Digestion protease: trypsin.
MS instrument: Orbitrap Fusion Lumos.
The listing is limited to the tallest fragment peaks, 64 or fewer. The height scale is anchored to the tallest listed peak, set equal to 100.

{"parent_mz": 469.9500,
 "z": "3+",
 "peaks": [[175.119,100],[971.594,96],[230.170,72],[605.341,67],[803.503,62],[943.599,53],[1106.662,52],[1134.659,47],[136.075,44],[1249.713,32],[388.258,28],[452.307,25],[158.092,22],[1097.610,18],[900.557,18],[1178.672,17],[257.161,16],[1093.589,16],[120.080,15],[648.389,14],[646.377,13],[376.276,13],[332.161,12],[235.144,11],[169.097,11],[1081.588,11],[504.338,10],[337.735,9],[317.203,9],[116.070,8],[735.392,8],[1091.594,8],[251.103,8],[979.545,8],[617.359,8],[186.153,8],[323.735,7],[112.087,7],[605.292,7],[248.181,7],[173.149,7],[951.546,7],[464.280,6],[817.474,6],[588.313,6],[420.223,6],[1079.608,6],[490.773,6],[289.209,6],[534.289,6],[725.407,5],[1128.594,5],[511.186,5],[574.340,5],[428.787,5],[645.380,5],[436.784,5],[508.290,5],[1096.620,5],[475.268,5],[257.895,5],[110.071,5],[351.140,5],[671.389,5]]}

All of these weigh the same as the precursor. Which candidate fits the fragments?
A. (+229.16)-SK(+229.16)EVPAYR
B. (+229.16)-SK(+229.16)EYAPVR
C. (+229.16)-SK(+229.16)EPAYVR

Best fit: C
Ion types: b and y; matched: 6 for A, 7 for B and 9 for C.

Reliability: very high, 99%
Labelled peaks: 175.119 (y1), 971.594 (b5), 230.170 (cleaved tag), 605.341 (y5), 803.503 (b3), 943.599 (a5), 1106.662 (a6), 1134.659 (b6), 136.075 (Y immonium), 158.092 (y1-NH3), 900.557 (b4), 257.161 (y2-NH3), 332.161 (int PAY), 169.097 (int PA), 337.735 (b2 2+), 317.203 (b1), 112.087 (R-NH3 immonium), 464.280 (precursor-NH3 3+), 588.313 (y5-NH3), 420.223 (y3-NH3), 289.209 (a1), 508.290 (y4)